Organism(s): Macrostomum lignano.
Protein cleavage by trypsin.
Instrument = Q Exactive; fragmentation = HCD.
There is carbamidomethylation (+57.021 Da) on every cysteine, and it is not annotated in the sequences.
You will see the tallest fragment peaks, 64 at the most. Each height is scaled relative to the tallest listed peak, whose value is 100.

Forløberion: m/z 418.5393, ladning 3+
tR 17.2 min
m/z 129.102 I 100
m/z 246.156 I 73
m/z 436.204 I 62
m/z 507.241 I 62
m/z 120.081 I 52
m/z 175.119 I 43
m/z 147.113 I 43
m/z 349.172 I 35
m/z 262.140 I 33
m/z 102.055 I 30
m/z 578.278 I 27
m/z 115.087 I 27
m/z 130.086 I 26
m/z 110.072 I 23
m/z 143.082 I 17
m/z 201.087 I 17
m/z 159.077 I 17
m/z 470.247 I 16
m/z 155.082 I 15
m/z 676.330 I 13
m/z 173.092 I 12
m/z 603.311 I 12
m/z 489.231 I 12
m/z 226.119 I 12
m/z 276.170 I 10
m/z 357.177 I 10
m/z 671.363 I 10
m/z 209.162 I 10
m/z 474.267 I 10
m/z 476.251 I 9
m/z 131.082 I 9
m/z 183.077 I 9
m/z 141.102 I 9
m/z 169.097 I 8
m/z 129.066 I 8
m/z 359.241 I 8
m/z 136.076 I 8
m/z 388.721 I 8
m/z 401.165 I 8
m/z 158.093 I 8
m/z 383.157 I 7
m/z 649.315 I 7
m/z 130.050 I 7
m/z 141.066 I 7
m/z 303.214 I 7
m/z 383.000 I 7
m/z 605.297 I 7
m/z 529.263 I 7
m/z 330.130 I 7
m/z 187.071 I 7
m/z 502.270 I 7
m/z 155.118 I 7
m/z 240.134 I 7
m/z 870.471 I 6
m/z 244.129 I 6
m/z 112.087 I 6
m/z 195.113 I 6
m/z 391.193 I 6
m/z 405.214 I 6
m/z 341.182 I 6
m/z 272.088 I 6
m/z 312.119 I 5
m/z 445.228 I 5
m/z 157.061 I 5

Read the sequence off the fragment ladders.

The precursor, m/z 418.5393 with charge state 3+, has neutral mass 1252.596 Da.

Take water plus a proton (19.018) as the start and read the y series from the C-terminus:
y1 147.113: +128.095 = K
y2 262.140: +115.027 = D
y3 349.172: +87.032 = S
y4 436.204: +87.032 = S
y5 507.241: +71.037 = A
y6 578.278: +71.037 = A
y7 649.315: +71.037 = A
Beyond the last y ion, up to the whole peptide (MH+): 604.29 = unidentified residues

b series (read from the N-terminus; start 1.007, a proton):
b2 276.170: +275.163 = a gap that may be F + K (this step gives no order)
b3 405.214: +129.044 = E
b4 476.251: +71.037 = A
b5 605.297: +129.046 = E
b6 676.330: +71.033 = A

What the steps support is <gap 275.163>EAEAAASSDK; they leave the rest open.

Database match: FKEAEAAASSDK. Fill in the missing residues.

Gap 275.163 -> FK (275.163)
Calculated mass 1252.594 Da; observed 1252.596 Da.

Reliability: firm
Assignments: {"102.055": "immonium E", "120.081": "immonium F", "129.102": "y1-H2O", "130.086": "y1-NH3", "147.113": "y1", "244.129": "y2-H2O", "262.140": "y2", "276.170": "b2", "312.119": "internal-EAE-H2O", "330.130": "internal-EAE", "349.172": "y3", "401.165": "internal-EAEA", "405.214": "b3", "436.204": "y4", "476.251": "b4", "489.231": "y5-H2O", "507.241": "y5", "578.278": "y6", "605.297": "b5", "649.315": "y7", "676.330": "b6"}